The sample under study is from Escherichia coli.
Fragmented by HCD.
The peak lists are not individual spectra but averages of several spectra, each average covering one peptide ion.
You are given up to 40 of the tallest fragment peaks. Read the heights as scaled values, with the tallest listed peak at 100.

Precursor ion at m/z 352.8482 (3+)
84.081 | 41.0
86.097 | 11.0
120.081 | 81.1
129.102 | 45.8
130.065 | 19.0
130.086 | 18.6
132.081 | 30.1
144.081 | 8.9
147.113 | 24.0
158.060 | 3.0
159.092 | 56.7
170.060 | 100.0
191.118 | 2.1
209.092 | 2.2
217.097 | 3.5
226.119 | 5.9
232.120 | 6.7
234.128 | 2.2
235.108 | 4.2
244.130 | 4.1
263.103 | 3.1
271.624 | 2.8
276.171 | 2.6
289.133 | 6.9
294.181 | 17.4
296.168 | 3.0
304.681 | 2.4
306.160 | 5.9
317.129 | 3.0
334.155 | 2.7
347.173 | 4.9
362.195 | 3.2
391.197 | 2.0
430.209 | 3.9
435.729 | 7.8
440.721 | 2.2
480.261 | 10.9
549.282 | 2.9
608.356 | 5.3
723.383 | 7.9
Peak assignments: 147.113 = y1; 294.181 = y2; 480.261 = y3; 608.356 = y4; 304.681 = y4 2+; 723.383 = y5; 362.195 = y5 2+; 435.729 = y6 2+; 334.155 = b2; 129.102 = y1-H2O; 130.086 = y1-NH3; 276.171 = y2-H2O; 232.120 = y3-NH3 2+; 296.168 = y4-NH3 2+; 306.160 = a2; 347.173 = p-NH3 3+; 235.108 = int FD-CO; 244.130 = int DK; 263.103 = int FD; 391.197 = int FDK; 430.209 = int DKW; 84.081 = imm K-NH3; 120.081 = imm F; 159.092 = imm W
Hits:
* WFDKWFK (99%)
PTMs: none
Theoretical neutral mass: 1055.5229 Da
Matched intensity: 64%
Bond coverage: 6 of 6
From protein: Glutamate/aspartate import solute-binding protein (gltI, P37902)
Taxon: Escherichia coli
Order taken from the database: none